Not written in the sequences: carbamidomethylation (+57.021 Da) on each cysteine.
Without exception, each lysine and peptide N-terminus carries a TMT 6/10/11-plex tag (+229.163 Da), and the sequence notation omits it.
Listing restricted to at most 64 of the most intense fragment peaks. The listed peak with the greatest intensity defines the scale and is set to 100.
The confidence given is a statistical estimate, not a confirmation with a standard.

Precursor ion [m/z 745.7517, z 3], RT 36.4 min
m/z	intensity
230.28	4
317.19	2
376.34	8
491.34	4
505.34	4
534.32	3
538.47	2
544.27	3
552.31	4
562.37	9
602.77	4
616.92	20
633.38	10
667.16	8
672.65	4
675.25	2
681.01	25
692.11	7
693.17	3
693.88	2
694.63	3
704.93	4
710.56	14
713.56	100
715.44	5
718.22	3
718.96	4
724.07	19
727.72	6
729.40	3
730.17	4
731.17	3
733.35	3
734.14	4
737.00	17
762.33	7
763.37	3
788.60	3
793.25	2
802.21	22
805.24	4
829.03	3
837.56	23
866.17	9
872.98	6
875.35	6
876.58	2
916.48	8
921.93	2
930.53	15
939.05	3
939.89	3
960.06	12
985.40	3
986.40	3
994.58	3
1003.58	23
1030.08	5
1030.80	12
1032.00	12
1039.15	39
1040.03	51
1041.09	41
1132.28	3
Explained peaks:
m/z 317.19: b1
m/z 376.34: y1
m/z 491.34: b3
m/z 505.34: y2
m/z 544.27: b4-18
m/z 552.31: b7^2
m/z 562.37: b4
m/z 616.92: b8^2
m/z 633.38: y3
m/z 681.01: b9^2
m/z 762.33: y4
m/z 763.37: y4+i
m/z 802.21: b11^2
m/z 837.56: y10^2
m/z 866.17: b12^2
m/z 872.98: y11^2
m/z 916.48: y12^2
m/z 930.53: b13^2
m/z 960.06: y13^2
m/z 1003.58: y6
Putative IDs: {"SSSAPSKEQLEQEK": "99%"}
Molecular formula: C87[13C]12H166N21[15N]3O33
Calculated monoisotopic mass: 2234.2363 Da
Mass error: -1.3 ppm
Intensity explained: 34%
Cleavages seen: 11 of 13
Protein's organism: Homo sapiens
Neutral mass: 2234.233 Da
Cleavage: one end was not made by the enzyme
Stretches of unproven order: P5-K7

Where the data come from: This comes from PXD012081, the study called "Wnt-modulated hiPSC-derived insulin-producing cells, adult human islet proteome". Source species: Homo sapiens. Experimental condition: run type: fraction series; material: hiPSC-derived pancreatic endocrine cells and adult pancreatic islets (mixed in TMT pool); extract: basic pH reversed-phase peptide fraction. Proteins were subjected to digestion with trypsin. The peptide ions were fragmented by CID; the mass spectrometer was Orbitrap Fusion. The fragment scans are low resolution (about ±0.5 m/z).